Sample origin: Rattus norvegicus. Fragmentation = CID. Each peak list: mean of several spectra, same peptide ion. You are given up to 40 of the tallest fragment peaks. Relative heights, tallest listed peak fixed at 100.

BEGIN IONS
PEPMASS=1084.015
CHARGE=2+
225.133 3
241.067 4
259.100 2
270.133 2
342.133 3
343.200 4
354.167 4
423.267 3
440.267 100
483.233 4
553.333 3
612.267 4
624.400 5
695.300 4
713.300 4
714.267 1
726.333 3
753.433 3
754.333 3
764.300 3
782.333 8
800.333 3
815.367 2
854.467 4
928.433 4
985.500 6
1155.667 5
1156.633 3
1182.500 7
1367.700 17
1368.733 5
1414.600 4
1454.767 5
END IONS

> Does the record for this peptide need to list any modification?
Yes. Modification entry: cyclisation to pyroglutamate on Q1.

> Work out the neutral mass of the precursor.
(m/z − 1.00728) × 2 = 2166.015 Da.

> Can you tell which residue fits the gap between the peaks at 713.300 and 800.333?
Observed 87.033, residue mass 87.032, matched to serine (S).

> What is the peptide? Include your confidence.
  Q(-17.03)LEEETSPDGIMTEALPPAR, probability 0.99

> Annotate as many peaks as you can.
ion	m/z
y_3	343.200
y_4	440.267
y_5	553.333
y_6	624.400
y_7	753.433
y_8	854.467
y_9	985.500
y_13	1367.700
y_14	1454.767
b_3	354.167
b_5	612.267
b_6	713.300
b_7	800.333
b_11	1182.500
b_13	1414.600
b_6-H2O	695.300
b_7-H2O	782.333

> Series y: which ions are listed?
y3, y4, y5, y6, y7, y8, y9, y13 and y14.

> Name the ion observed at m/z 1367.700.
m/z 1367.700 is y_13: the last 13 residues (PDGIMTEALPPAR), charge 1+.

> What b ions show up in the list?
b3, b5, b6, b7, b11 and b13.